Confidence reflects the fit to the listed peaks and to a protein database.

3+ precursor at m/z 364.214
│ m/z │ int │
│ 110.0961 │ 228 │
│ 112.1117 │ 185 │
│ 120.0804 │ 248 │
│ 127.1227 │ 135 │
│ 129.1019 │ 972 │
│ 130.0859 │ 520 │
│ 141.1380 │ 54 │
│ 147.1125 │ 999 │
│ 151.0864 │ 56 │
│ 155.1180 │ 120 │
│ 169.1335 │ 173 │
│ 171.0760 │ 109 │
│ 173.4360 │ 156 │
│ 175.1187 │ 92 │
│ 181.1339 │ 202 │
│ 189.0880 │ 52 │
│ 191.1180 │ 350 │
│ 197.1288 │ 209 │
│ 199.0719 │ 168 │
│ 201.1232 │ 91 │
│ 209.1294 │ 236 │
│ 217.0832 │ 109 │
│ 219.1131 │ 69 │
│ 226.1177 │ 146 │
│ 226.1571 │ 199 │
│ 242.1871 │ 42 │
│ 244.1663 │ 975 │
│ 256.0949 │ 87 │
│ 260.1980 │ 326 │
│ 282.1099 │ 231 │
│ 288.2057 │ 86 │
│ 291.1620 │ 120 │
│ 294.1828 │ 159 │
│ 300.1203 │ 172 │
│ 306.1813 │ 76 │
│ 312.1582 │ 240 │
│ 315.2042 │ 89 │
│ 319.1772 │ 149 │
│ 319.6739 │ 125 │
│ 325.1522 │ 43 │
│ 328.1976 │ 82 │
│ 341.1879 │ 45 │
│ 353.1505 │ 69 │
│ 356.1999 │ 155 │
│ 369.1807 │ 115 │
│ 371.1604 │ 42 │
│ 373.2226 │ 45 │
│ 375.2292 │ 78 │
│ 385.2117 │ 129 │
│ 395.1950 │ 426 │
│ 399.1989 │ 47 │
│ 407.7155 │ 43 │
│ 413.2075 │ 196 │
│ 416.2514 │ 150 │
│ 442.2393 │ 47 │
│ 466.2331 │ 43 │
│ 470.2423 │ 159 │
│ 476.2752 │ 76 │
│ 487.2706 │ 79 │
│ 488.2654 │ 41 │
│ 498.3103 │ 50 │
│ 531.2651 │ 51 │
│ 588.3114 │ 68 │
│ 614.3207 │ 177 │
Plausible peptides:
#1 [Delta:H(2)C(2)]-KAFNKTDLK - 85%
Modifications: an acetaldehyde adduct on the N-terminus
Bond coverage: 8 of 8
Protein match: Acetyl-CoA C-acetyltransferase (atoB, D5RE94)
Protein positions: 299-307
Neutral mass: 1089.620 Da
Interpreted peaks: immonium F at 120.0804, a1 at 127.1227, y1-H2O at 129.1019, y1-NH3 at 130.0859, y1 at 147.1125, b1 at 155.1180, b2-NH3 at 209.1294, b2 at 226.1571, y2-H2O at 242.1871, y2 at 260.1980, b3-NH3 at 356.1999, b3 at 373.2226, y3 at 375.2292, b7-NH3 2+ at 407.7155, b4-NH3 at 470.2423, y4 at 476.2752, b4 at 487.2706

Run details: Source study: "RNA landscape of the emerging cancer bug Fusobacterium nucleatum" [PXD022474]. organism=Fusobacterium nucleatum subsp. nucleatum ATCC 23726. Sample conditions: strain: ATCC 23726. The digest was prepared with trypsin. Fragmentation: HCD; instrument: Orbitrap Fusion.